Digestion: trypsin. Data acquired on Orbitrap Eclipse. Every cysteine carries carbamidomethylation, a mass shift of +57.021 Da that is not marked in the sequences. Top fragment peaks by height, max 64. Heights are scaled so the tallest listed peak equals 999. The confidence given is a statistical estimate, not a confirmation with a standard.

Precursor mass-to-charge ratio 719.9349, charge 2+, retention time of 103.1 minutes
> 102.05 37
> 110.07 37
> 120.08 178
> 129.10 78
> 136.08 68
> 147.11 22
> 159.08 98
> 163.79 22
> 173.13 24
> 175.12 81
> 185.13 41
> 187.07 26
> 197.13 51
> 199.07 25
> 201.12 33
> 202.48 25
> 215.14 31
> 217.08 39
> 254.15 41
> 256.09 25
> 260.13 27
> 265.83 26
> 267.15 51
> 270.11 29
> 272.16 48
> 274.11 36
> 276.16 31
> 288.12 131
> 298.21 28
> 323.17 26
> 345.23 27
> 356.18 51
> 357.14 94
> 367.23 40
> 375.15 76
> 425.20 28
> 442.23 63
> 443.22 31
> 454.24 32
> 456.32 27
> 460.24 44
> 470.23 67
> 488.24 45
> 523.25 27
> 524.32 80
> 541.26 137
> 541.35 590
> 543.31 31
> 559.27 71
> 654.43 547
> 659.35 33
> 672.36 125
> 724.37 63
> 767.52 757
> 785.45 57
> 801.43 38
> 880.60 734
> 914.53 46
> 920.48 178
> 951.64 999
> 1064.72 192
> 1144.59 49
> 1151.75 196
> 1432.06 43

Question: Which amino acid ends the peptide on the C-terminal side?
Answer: Arginine, symbol R.

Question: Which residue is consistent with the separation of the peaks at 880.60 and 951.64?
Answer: Gap: 71.04 | Match: alanine (A) | Residue mass: 71.04

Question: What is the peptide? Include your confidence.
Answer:
  TGESLALLLPVGLR [99%]

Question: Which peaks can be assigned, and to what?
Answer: 175.12 [y1], 345.23 [y3], 541.35 [y5], 654.43 [y6], 767.52 [y7], 880.60 [y8], 951.64 [y9], 1064.72 [y10], 1151.75 [y11], 159.08 [b2], 288.12 [b3], 375.15 [b4], 488.24 [b5], 559.27 [b6], 672.36 [b7], 785.45 [b8], 524.32 [y5-NH3], 270.11 [b3-H2O], 357.14 [b4-H2O], 470.23 [b5-H2O], 541.26 [b6-H2O], 260.13 [a3], 460.24 [a5], 173.13 [int. SL-CO], 185.13 [int. LA], 187.07 [int. GE], 197.13 [int. PV], 199.07 [int. ES-H2O], 201.12 [int. SL], 217.08 [int. ES], 254.15 [int. PVG], 256.09 [int. GES-H2O], 272.16 [int. SLA], 274.11 [int. GES], 298.21 [int. LAL], 367.23 [int. LPVG], 102.05 [imm(E)]